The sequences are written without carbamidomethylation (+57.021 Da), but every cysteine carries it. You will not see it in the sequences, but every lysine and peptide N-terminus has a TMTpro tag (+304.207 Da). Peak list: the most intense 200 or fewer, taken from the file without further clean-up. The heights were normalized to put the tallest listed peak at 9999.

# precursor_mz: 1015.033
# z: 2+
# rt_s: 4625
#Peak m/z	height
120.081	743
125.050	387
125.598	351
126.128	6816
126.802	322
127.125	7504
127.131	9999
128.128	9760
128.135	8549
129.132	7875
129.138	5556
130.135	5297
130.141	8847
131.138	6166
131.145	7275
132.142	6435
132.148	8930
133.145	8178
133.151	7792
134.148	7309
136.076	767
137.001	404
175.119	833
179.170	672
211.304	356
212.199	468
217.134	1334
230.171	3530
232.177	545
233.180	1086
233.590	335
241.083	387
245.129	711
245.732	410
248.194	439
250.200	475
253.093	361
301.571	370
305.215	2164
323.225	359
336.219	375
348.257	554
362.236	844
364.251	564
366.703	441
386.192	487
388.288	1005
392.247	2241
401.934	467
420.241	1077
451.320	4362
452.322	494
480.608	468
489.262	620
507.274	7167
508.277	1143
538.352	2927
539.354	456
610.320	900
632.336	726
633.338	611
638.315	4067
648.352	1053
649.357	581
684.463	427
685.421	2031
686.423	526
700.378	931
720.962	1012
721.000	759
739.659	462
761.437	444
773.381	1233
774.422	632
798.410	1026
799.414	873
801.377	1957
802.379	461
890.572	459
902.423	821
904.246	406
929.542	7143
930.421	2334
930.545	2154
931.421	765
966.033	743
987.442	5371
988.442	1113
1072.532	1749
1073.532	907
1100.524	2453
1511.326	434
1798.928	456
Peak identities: y1 = 451.320, y2 = 538.352, y3 = 685.421, y5 = 929.542, b1 = 392.247, b2 = 507.274, b3 = 638.315, b4 = 801.377, b5 = 930.421, b6 = 987.442, b7 = 1100.524, b2-H2O = 489.262, a1 = 364.251, a3 = 610.320, a4 = 773.381, a5 = 902.423, a7 = 1072.532, internal PF-CO = 217.134, internal PF = 245.129, imm F = 120.081, imm Y = 136.076, tag ion = 305.215, tag reporter = 126.128, tag reporter = 127.125, tag reporter = 127.131, tag reporter = 128.128, tag reporter = 128.135, tag reporter = 129.132, tag reporter = 129.138, tag reporter = 130.135, tag reporter = 130.141, tag reporter = 131.138, tag reporter = 131.145, tag reporter = 132.142, tag reporter = 132.148, tag reporter = 133.145, tag reporter = 133.151, tag reporter = 134.148, y1 isotope = 452.322, b2 isotope = 508.277, y2 isotope = 539.354, y3 isotope = 686.423, b4 isotope = 802.379, y5 isotope = 930.545, b5 isotope = 931.421, b6 isotope = 988.442, a7 isotope = 1073.532
Rank 1: SDMYEGLPFFSK (high)
PTMs: only the fixed ones
Molecular formula: C82[13C]14H143N15[15N]4O26S
Monoisotopic mass: 2028.0523 Da
Explained intensity: 86%
Backbone bonds with an ion: 10 of 11
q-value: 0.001
Neutral mass: 2028.051 Da
Order taken from the database: P8-F9

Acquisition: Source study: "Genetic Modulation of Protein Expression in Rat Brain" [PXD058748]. Organism: Rattus norvegicus. Sample details: material: whole brain. Digestion enzyme: trypsin. For these measurements the instrument was Orbitrap Fusion and fragmentation was done by HCD.